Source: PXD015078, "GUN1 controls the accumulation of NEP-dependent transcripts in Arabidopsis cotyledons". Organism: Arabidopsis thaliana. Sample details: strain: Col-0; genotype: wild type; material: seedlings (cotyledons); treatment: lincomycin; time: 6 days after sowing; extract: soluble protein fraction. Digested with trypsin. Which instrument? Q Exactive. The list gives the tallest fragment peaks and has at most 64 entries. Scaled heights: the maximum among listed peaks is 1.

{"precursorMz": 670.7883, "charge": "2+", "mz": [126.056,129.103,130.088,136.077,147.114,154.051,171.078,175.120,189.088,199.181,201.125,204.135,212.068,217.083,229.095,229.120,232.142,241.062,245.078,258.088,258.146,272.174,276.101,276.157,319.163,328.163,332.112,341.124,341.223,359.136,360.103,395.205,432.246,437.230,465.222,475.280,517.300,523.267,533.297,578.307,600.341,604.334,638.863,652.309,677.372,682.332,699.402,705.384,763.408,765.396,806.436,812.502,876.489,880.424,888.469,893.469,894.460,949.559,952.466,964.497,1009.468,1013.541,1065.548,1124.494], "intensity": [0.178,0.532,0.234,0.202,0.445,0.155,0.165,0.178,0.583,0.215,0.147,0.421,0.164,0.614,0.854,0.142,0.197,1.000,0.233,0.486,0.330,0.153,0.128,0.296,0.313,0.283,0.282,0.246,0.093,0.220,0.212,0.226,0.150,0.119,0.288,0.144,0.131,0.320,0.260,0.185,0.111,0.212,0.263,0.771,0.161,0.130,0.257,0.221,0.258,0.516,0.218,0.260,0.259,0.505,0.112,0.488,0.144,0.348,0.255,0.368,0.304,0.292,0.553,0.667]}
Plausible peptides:
  SEDEDIEQYGR (prob. 0.99)
Formula: C54H81N15O25; Monoisotopic mass: 1339.5528 Da; Backbone bonds with an ion: 9 of 10; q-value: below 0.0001; Residues whose order the peaks leave open: S1-E2
Ions assigned: immonium Y = 136.077, y1 = 175.120, a2 = 189.088, b2 = 217.083, y2 = 232.142, b3 = 332.112, y3 = 395.205, y4 = 523.267, y5 = 652.309, y6 = 765.396, y7 = 880.424, y8 = 1009.468, y9 = 1124.494